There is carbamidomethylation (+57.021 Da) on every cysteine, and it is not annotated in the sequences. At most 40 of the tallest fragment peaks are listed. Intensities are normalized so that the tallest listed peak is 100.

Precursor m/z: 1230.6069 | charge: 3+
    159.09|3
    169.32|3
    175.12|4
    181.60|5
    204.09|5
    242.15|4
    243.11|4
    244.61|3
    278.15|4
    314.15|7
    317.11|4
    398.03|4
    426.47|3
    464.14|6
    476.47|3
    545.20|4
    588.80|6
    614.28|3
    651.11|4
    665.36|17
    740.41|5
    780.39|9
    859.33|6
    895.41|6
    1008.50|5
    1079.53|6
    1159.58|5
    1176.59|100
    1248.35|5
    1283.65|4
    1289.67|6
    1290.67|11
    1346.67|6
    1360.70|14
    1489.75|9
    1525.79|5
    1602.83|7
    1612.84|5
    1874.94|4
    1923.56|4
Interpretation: M(ox)DNSVNQALKPSQWLSGSQLEAIPALDDFTIER, high
Elemental formula: C160H253N43O55S
Calculated mass: 3688.8043 Da
Explained intensity: 71%
Bond coverage: 13 of 32
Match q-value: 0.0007
Protein: Vitellogenin-1 (Yp1, P02843)
Position in protein: 25-57
Measured neutral mass: 3688.799 Da
Order taken from the database: M1-S4, V5-S16, G17-Q19, F29-E32
Labelled peaks: 175.12 y1; 665.36 y5; 780.39 y6; 895.41 y7; 1008.50 y8; 1079.53 y9; 1176.59 y10; 588.80 y10 2+; 1289.67 y11; 1360.70 y12; 1489.75 y13; 1602.83 y14; 1874.94 y17; 464.14 b4; 545.20 b5-H2O; 859.33 b8-NH3; 242.15 int. QL; 243.11 int. NQ; 314.15 int. NQA; 159.09 Imm-W

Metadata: Source organism: Drosophila melanogaster. TurboID proximity labeling in Drosophila ovaries was used to map the proximal proteome of the piRNA biogenesis endoribonuclease Zucchini (Zuc). Biotinylated peptides from ovaries expressing Zuc-TurboID were compared with a control TurboID construct, here a nuclear export signal (NES) TurboID. Recorded for this sample: material: ovary; genotype: transgenic Zucchini-TurboID; treatment: bait: Zucchini-TurboID; extract: streptavidin-enriched biotinylated peptides. The digesting enzyme was trypsin. Instrument = Orbitrap Eclipse; fragmentation = HCD.